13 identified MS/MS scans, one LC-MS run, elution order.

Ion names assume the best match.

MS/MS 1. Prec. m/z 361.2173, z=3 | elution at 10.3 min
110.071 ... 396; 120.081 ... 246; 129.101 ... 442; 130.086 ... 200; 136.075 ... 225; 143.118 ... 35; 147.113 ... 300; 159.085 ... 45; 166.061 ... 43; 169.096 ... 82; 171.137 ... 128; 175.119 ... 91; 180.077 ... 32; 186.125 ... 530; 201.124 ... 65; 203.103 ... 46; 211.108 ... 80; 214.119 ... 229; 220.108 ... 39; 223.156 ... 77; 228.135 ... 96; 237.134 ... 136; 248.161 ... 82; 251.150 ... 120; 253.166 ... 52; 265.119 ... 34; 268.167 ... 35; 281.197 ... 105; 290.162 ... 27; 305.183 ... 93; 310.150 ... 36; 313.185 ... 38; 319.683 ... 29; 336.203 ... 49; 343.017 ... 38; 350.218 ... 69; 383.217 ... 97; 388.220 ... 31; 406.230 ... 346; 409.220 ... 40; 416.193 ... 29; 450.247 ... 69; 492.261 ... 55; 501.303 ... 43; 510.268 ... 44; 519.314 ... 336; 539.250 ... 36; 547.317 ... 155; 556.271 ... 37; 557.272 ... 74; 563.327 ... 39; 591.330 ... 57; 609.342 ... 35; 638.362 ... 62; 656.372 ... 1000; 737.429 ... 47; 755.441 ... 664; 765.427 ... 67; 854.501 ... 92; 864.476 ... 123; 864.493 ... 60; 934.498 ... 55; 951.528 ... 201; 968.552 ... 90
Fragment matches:
ion	m/z
y1 +K	147.113
y2 +T	248.161
y3 +G	305.183
y4 +T	406.230
y5 +I	519.314
y6 +H	656.372
y7 +V	755.441
y9 +NV	968.552
b2 +LN	228.135
b5 +VVH	563.327
y1-18	129.101
y1-17	130.086
y4-18	388.220
y5-18	501.303
y6-18	638.362
y6-18(2+)	319.683
y7-18	737.429
y9-17	951.528
b2-17	211.108
int(NV-28)	186.125
int(NV)	214.119
int(HI-28)	223.156
int(VH)	237.134
int(HI)	251.150
int(NVV)	313.185
int(VVH)	336.203
int(VHI)	350.218
int(HITG)	409.220
int(NVVH)	450.247
imm(H)	110.071
Candidate peptides:
* LNVVHITGTK 0.99

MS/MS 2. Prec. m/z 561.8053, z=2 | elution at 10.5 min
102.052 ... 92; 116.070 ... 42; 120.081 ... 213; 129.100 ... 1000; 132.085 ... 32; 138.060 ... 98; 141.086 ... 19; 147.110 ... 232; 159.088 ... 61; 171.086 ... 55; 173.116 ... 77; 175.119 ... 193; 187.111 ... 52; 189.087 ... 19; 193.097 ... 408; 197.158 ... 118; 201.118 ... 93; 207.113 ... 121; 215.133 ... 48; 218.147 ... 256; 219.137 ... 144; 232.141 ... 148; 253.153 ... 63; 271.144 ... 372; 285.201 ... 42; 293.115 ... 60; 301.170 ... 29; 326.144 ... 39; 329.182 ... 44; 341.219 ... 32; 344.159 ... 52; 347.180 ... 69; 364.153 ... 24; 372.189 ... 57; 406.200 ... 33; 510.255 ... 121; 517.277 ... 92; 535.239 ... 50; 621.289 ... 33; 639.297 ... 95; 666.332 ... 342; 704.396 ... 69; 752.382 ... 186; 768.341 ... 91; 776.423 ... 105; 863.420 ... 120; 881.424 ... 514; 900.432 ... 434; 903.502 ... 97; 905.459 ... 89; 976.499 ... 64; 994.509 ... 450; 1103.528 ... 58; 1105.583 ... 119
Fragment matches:
ion	m/z
y1 +K	147.110
y2 +A	218.147
y4 +YE	510.255
y5 +E	639.297
y6 +L	752.382
y7 +E	881.424
y8 +L	994.509
b6	776.423
b7 +E	905.459
b8 +A	976.499
y3-18	329.182
y5-18	621.289
y7-18	863.420
int(LEY)	406.200
int(ELEY)	535.239
Candidate peptides:
* KLELEYEAK 0.99

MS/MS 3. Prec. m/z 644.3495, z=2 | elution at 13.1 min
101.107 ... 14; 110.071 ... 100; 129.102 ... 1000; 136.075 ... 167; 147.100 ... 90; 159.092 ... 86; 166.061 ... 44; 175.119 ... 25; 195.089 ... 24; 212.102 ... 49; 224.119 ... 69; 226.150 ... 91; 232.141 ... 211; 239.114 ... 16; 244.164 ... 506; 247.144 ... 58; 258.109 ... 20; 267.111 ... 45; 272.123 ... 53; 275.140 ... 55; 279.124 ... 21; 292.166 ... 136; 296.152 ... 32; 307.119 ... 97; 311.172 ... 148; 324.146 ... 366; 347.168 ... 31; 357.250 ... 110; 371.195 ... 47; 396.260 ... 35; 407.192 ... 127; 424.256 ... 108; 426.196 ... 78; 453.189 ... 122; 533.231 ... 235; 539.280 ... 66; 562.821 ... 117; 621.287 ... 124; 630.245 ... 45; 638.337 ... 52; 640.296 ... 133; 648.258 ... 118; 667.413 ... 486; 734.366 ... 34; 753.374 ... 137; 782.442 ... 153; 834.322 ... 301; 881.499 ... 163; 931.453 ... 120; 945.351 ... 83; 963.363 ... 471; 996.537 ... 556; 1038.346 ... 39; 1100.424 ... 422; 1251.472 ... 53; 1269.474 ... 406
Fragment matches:
ion	m/z
y2 +PK	244.164
y3 +L	357.250
y6 +PNV	667.413
y7 +D	782.442
y9 +DV	996.537
y10(2+) +K	562.821
b2 +YK	292.166
b3 +D	407.192
b5 +VD	621.287
b8 +PNV	931.453
y1-18	129.102
b2-17	275.140
int(PNV)	311.172
int(PNVL)	424.256
int(VDPN)	426.196
imm(K)	101.107
imm(Y)	136.075
Candidate peptides:
* YKDVDPNVLPK 0.99

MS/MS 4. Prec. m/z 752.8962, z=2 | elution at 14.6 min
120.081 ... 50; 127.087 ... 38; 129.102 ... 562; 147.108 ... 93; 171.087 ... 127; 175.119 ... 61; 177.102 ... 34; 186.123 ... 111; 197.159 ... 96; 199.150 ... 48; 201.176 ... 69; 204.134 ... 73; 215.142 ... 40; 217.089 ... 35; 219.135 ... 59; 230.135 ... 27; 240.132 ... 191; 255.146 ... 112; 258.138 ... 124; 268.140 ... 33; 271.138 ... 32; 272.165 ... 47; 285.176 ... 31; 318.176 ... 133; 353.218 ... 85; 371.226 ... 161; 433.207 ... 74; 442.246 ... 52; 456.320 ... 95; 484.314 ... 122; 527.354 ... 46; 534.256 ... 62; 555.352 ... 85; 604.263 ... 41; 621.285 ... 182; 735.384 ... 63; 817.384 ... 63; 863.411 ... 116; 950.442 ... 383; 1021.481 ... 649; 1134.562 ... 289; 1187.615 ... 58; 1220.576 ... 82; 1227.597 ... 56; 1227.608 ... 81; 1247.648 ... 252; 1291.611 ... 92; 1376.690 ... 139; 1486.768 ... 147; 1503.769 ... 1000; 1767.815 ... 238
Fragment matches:
ion	m/z
y2 +GK	204.134
y3 +N	318.176
y4 +D	433.207
y5 +T	534.256
y6 +S	621.285
y8 +IE	863.411
y9 +S	950.442
y10 +A	1021.481
y11 +I	1134.562
y12 +L	1247.648
y13 +E	1376.690
b3 +KEL	371.226
b4 +I	484.314
b5 +A	555.352
b11	1187.615
y1-18	129.102
y2-18	186.123
y6-17	604.263
b2-18	240.132
b3-18	353.218
a4	456.320
a5	527.354
Candidate peptides:
* KELIASIESTDNGK 0.99

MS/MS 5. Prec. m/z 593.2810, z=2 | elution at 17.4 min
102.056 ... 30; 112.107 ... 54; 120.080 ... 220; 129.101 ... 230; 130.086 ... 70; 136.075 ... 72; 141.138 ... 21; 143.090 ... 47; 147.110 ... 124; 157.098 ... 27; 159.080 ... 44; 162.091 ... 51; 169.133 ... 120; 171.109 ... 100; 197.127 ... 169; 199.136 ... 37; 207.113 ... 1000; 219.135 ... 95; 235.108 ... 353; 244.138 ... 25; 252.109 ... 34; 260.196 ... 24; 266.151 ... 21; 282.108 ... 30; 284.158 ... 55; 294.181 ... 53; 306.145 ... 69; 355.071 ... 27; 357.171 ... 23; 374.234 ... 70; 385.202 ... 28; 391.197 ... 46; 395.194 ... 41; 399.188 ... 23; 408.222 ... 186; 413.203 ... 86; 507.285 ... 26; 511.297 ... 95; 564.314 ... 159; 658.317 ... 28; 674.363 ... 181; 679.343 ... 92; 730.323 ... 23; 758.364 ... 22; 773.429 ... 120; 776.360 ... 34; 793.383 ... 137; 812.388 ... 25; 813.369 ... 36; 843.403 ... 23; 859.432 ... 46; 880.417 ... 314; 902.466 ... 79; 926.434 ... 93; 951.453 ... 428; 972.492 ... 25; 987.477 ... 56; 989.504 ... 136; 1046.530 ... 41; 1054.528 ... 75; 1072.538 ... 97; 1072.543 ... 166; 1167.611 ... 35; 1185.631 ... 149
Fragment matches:
ion	m/z
y1 +K	147.110
y2 +F	294.181
y3 +N	408.222
y5 +GV	564.314
y6 +D	679.343
y7 +N	793.383
y8 +S	880.417
y9 +A	951.453
b2 +SF	235.108
b3 +A	306.145
y1-18	129.101
y1-17	130.086
y3-17	391.197
y7-17	776.360
a2	207.113
int(GV)	157.098
imm(F)	120.080
Candidate peptides:
* SFASNDGVNFK 0.99

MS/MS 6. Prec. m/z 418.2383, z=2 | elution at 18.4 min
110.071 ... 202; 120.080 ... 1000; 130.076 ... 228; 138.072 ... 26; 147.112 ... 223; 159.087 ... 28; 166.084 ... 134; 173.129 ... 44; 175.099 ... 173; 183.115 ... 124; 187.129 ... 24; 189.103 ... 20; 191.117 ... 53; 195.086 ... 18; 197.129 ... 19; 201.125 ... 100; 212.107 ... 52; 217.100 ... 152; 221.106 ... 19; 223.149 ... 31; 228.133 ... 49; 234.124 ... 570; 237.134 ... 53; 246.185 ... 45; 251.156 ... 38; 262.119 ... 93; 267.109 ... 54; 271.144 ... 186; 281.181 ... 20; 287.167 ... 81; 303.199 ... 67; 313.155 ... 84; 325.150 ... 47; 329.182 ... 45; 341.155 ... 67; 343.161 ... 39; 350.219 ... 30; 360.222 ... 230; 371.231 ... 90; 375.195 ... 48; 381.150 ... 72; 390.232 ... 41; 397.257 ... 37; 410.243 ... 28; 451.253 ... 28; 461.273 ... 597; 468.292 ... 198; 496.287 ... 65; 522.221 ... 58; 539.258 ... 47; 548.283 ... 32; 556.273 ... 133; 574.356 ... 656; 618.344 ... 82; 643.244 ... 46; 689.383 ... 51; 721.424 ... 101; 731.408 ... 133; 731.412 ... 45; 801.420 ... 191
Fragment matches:
ion	m/z
y1 +K	147.112
y2 +V	246.185
y3 +G	303.199
y4 +G	360.222
y5 +T	461.273
y6 +L	574.356
y7 +F	721.424
b2 +NF	262.119
a2	234.124
int(LTGG)	329.182
imm(F)	120.080
Candidate peptides:
* NFLTGGVK 0.99

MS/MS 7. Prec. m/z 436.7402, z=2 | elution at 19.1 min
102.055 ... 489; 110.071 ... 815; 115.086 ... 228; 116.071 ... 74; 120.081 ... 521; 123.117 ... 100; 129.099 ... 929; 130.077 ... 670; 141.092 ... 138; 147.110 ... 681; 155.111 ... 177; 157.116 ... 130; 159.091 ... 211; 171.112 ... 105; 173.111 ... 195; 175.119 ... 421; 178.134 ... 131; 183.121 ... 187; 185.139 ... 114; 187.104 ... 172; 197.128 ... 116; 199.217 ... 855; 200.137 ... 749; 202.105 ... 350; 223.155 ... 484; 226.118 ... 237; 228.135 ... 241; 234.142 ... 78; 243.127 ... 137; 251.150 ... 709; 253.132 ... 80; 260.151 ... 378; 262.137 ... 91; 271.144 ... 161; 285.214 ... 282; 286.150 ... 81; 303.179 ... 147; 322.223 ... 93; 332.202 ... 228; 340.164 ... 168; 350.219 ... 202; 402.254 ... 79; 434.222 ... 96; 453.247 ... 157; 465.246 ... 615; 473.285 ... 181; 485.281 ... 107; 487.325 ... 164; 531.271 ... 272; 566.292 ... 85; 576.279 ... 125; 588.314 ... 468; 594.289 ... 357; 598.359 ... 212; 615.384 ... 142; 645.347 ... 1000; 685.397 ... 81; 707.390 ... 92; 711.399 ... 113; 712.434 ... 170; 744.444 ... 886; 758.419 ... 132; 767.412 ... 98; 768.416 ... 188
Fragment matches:
ion	m/z
y1 +R	175.119
y3 +GA	303.179
y4 +V	402.254
y5 +W	588.314
y6 +G	645.347
y7 +I	758.419
b2 +NI	228.135
y3-17	286.150
a2	200.137
imm(W)	159.091
Candidate peptides:
* NIGWVGAR 0.99

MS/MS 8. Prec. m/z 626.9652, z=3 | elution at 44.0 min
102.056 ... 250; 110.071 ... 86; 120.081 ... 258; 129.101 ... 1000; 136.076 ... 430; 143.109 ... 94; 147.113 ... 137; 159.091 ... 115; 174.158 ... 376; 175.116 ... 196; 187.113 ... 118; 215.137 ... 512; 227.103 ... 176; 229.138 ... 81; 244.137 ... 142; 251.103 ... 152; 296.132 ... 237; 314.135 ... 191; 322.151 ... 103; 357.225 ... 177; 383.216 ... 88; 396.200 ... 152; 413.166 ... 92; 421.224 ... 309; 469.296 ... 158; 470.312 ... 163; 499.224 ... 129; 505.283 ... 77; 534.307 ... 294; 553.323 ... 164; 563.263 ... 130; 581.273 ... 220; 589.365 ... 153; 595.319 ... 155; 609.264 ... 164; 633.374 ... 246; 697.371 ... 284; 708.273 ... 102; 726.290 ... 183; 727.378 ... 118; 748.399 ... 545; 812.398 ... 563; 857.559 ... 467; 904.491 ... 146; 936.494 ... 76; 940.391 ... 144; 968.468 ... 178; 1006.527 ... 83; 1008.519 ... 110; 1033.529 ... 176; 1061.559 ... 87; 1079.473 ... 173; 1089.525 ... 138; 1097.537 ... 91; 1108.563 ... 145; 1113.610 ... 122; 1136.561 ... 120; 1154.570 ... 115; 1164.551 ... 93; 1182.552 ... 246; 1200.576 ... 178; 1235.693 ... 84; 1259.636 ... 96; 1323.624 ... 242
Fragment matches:
ion	m/z
y1 +R	175.116
y2 +M(ox)	322.151
y3 +V	421.224
y4 +L	534.307
y5 +Y	697.371
y6 +D	812.398
y9 +EGV	1097.537
y11 +PE	1323.624
y3-64	357.225
y4-64	470.312
y5-64	633.374
y6-64	748.399
y8-64	904.491
y9-64	1033.529
a1	102.056
a2	215.137
int(PSE)	314.135
int(PEEG)	413.166
imm(Y)	136.076
Candidate peptides:
* ELPSEPEEGVDYLVM(ox)R 0.99

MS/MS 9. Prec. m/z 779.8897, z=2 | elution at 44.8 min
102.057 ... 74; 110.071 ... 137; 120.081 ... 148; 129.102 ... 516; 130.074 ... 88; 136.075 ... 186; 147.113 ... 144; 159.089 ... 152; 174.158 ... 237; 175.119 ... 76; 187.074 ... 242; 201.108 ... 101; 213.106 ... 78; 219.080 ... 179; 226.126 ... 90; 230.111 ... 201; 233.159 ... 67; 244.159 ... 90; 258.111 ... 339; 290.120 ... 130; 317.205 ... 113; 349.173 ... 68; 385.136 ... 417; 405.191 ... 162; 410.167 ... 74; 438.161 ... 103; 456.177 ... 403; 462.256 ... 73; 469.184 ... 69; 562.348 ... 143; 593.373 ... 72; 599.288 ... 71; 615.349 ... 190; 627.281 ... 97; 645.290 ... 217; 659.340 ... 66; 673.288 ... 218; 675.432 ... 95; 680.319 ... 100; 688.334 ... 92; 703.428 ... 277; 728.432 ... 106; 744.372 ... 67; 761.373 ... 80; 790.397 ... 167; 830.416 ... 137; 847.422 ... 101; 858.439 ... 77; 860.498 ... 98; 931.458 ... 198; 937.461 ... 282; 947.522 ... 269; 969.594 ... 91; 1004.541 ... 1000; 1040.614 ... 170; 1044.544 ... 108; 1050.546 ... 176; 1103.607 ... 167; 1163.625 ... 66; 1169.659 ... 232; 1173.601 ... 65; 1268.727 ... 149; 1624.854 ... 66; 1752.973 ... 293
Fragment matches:
ion	m/z
y1 +K	147.113
y5	593.373
y8 +PQE	947.522
y9 +G	1004.541
y10 +V	1103.607
b4	385.136
b5 +A	456.177
y1-18	129.102
b5-18	438.161
int(GEA)	258.111
int(PQEYIG)	688.334
imm(E)	102.057
imm(Y)	136.075
Candidate peptides:
* (pyro)-QSGEAVGPQEYIGIK 0.90
Looks chimeric with: M(ox)AAVEAQLLPETLR (2+), giving y1 175.119, b2 219.080, b3 290.120, y5 615.349, y6 728.432, y9 1040.614, y10 1169.659, y11 1268.727

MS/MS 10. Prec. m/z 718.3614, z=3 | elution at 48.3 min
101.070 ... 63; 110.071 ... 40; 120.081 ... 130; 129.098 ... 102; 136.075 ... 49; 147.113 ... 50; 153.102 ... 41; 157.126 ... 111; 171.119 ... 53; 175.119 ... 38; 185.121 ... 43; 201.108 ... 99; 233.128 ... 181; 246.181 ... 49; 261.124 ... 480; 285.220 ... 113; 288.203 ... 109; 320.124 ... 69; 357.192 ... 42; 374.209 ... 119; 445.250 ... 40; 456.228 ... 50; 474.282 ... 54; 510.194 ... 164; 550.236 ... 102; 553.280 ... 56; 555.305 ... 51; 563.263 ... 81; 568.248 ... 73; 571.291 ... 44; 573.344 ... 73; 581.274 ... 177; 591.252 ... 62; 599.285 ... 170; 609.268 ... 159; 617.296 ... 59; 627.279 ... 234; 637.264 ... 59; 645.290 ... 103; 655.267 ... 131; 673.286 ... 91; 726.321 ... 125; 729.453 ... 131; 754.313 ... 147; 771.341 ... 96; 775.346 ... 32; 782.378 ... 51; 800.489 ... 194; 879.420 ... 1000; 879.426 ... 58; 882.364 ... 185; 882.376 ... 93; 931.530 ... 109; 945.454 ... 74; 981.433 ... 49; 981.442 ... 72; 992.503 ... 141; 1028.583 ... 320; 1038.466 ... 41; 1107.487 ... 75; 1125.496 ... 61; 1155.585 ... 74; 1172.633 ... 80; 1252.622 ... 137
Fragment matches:
ion	m/z
y1 +K	147.113
y2 +V	246.181
y7	729.453
y8 +A	800.489
y9 +M	931.530
y10 +P	1028.583
y12 +GS	1172.633
b5	510.194
b7 +PF	754.313
b8 +Q	882.376
b9 +V	981.442
b10 +G	1038.466
b11 +S	1125.496
b11-18	1107.487
b19-18(2+)	945.454
a7	726.321
int(PMAGV)	456.228
imm(Q)	101.070
imm(H)	110.071
imm(F)	120.081
Candidate peptides:
* ADAHDPFQVGSPMAGVVVEVK 0.99

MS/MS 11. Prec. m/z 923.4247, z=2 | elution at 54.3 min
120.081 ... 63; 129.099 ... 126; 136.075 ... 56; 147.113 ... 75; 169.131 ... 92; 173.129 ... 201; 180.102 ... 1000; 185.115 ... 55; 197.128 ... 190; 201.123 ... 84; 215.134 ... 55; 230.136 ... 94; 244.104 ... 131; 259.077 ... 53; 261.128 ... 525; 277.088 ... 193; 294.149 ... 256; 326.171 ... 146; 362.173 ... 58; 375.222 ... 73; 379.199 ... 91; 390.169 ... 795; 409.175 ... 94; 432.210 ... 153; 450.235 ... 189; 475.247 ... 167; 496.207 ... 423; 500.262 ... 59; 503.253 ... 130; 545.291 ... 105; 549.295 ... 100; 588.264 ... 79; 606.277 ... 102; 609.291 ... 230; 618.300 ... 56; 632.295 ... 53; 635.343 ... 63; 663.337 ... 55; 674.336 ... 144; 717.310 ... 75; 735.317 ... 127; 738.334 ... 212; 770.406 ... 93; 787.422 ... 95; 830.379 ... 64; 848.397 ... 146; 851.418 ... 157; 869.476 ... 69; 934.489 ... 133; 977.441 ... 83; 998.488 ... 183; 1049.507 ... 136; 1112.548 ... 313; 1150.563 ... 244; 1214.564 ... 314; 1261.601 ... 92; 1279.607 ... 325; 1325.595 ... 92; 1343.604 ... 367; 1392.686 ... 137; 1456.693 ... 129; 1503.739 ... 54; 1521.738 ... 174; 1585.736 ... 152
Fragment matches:
ion	m/z
y1 +K	147.113
y2 +M(ox)	294.149
y3 +D	409.175
y4 +S	496.207
y5 +I	609.291
y6 +E	738.334
y7 +L	851.418
y8 +F	998.488
y10 +TD	1214.564
y11 +E	1343.604
y12 +I	1456.693
y13 +E	1585.736
b2 +LM(ox)	261.128
b3 +E	390.169
b4 +I	503.253
b5 +E	632.295
y4-64	432.210
y5-64	545.291
y6-64	674.336
y7-64	787.422
y8-64	934.489
y10-64	1150.563
y11-64	1279.607
y11-18	1325.595
y12-64	1392.686
y13-64	1521.738
b2-64	197.128
b3-64	326.171
a3	362.173
int(IS-28)	173.129
int(IS)	201.123
int(M(ox)E-18)	259.077
int(M(ox)E)	277.088
imm(F)	120.081
Candidate peptides:
* LM(ox)EIETDFLEISDM(ox)K 0.99

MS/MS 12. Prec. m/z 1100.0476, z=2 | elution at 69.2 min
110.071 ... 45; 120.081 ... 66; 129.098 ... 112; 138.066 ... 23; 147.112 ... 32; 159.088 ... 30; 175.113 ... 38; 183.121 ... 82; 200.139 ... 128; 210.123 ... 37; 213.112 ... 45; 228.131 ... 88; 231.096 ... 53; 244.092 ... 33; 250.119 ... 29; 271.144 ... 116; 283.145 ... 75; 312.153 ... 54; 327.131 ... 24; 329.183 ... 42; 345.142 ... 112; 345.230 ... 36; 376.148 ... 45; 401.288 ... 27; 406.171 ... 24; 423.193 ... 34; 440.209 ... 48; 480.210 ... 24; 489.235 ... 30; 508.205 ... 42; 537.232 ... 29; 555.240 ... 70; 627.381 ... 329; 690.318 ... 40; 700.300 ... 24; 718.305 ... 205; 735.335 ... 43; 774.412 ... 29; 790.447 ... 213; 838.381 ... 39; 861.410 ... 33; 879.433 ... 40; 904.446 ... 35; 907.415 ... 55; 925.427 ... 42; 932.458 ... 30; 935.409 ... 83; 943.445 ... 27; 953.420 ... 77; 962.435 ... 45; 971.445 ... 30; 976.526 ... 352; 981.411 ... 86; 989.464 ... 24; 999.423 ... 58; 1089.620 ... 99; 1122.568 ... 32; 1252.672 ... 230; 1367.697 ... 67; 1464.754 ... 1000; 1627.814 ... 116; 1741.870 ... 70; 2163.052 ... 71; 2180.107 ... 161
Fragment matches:
ion	m/z
y3 +ILR	401.288
y5 +PE	627.381
y6 +Y	790.447
y7 +W	976.526
y8 +I	1089.620
y9 +Y	1252.672
y10 +D	1367.697
y11 +P	1464.754
y12 +Y	1627.814
y13 +N	1741.870
b2 +QV	228.131
b3 +T	329.183
b6 +ENY	735.335
b2-18	210.123
b3-17	312.153
b4-18	440.209
b5-17	555.240
b6-17	718.305
a2	200.139
int(TE)	231.096
int(EN)	244.092
int(TEN-18)	327.131
int(TEN)	345.142
int(YPD)	376.148
int(PDYI)	489.235
int(TENY)	508.205
int(PDYIWY)	838.381
Candidate peptides:
* QVTENYPDYIWYPEILR 0.90

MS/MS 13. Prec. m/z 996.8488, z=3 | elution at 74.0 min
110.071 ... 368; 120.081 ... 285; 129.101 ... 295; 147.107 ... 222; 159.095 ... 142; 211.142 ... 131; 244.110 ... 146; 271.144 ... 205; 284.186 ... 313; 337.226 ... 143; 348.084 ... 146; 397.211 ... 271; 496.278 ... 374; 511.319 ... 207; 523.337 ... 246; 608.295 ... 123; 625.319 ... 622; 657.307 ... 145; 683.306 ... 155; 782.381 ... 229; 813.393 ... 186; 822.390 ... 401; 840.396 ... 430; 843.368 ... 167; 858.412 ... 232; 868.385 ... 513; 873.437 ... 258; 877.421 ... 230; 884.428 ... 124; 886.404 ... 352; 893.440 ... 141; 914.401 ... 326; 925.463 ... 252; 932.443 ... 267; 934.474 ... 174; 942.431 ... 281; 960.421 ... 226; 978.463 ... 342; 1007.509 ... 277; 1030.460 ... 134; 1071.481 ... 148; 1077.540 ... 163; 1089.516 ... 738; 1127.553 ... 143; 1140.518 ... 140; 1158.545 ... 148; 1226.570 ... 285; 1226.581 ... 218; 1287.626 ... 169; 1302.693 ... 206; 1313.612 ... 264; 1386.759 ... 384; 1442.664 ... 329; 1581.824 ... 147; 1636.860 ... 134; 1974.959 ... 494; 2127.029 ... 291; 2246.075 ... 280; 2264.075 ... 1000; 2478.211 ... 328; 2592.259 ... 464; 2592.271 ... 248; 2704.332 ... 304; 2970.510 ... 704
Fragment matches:
ion	m/z
y8	873.437
y10 +TD	1089.516
y11 +H	1226.581
y12 +S	1313.612
y12(2+)	657.307
y13 +E	1442.664
y19	2127.029
y20 +H	2264.075
y22 +TI	2478.211
y23 +N	2592.259
b5	511.319
y20-18	2246.075
y23-18(2+)	1287.626
b12-18	1302.693
imm(H)	110.071
Candidate peptides:
* VAILNTIHDEITLIESHTDDGINEAVR 0.90

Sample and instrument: Protein digestion was performed with trypsin.